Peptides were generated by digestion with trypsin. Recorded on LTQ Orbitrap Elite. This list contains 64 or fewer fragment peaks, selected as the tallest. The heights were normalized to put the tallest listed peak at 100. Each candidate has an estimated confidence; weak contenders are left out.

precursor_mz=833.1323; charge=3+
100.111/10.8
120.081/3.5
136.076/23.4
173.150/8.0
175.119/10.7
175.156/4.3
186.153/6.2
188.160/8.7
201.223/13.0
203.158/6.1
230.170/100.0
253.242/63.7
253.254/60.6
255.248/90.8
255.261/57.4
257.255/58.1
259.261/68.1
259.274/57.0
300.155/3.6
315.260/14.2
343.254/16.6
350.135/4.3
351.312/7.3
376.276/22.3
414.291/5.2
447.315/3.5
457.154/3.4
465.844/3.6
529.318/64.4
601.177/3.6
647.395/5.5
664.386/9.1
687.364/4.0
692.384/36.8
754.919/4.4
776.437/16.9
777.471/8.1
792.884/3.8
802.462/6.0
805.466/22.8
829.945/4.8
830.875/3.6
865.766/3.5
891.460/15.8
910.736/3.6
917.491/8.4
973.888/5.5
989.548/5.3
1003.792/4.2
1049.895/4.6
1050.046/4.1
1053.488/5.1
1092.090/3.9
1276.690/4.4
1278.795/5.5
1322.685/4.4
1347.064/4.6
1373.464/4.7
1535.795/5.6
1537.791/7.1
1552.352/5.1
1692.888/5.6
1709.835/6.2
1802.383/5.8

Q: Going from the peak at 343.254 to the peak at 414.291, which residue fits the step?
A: The gap amounts to 71.037; the matching residue is alanine (A) at residue mass 71.037.

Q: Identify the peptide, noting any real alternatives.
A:
#1 [+229.1629]-LADYIPSPYK[+229.1629]N[+0.9840]EEAAK[+229.1629]	very strong

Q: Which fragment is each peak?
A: 230.170 cleaved tag, 529.318 b3, 692.384 b4, 136.076 imm Y, 805.466 b5, 376.276 y1, 776.437 y5, 343.254 b1, 891.460 y6, 315.260 a1, 664.386 a4, 917.491 b12-NH3 2+, 777.471 a5, 802.462 internal-PSPYK[+229.1629], 647.395 y4, 989.548 b7, 414.291 b2, 754.919 y9 2+, 350.135 internal-ADY, 447.315 y2

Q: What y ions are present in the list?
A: y1, y2, y4, y5, y6 and y9.

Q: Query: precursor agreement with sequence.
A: That is an error of +1.2 ppm, since the calculated m/z is 833.1313.

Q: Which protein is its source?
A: Cytochrome c domain-containing protein (MGAL_10B032377, A0A8B6FTB7), residues 151 to 166.

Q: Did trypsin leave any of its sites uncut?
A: Missed cleavages: 1; C-terminal to K10.